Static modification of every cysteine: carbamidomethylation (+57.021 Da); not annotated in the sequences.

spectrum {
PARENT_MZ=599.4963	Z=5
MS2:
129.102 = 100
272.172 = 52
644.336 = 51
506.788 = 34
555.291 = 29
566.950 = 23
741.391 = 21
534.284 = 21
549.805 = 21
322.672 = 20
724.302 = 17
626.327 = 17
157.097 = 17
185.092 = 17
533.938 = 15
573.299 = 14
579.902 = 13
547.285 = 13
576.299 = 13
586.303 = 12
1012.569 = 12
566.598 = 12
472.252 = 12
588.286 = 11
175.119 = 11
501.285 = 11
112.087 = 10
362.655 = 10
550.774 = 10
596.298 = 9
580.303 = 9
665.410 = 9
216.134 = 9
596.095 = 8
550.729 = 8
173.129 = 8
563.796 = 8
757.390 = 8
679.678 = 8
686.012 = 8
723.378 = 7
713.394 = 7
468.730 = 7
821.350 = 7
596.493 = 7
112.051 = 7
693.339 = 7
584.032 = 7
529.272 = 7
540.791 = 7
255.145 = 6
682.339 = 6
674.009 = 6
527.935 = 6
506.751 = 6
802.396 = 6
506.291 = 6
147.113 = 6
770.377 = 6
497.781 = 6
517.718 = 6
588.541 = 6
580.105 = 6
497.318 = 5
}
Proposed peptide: no confident match

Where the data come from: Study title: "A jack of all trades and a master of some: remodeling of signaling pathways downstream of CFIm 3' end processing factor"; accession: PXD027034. The material is from Homo sapiens. Experimental condition: material: cultured cells (cell line). The peptides were measured on Q Exactive HF.